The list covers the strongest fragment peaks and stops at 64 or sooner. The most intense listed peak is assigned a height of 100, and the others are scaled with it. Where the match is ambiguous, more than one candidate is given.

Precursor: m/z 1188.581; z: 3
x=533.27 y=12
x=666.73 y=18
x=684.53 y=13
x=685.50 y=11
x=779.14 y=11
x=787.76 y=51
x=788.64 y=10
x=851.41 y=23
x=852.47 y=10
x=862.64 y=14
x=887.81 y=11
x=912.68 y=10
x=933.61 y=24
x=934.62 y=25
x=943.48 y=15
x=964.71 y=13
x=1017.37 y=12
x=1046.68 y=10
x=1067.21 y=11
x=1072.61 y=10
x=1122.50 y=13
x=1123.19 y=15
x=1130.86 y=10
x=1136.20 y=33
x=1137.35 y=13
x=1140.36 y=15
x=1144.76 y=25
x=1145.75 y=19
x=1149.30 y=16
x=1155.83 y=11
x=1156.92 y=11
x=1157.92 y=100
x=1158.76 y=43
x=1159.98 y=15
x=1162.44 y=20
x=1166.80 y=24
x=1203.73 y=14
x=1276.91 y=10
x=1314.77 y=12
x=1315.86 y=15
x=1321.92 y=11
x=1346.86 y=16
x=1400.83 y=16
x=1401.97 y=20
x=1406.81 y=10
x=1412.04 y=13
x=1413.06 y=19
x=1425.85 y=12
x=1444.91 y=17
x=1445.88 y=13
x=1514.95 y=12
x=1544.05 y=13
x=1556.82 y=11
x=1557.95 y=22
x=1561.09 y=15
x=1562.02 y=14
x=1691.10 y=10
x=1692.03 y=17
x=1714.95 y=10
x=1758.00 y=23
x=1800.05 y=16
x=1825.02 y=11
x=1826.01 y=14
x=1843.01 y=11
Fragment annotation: no assignments
Possible identities: none found

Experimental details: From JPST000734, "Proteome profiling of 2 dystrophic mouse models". Sample from Mus musculus. Experimental condition: strain: C57BL/6 background; material: tibialis anterior muscle; health: mixed: healthy and Duchenne muscular dystrophy models; time: 16 weeks of age; multiplexed genotypes: wild type, mdx, mdx52 (3 mice each). Digestion enzyme: trypsin. For these measurements the instrument was Q Exactive and fragmentation was done by CID. Low-resolution MS/MS; allow 0.5 m/z on fragment masses.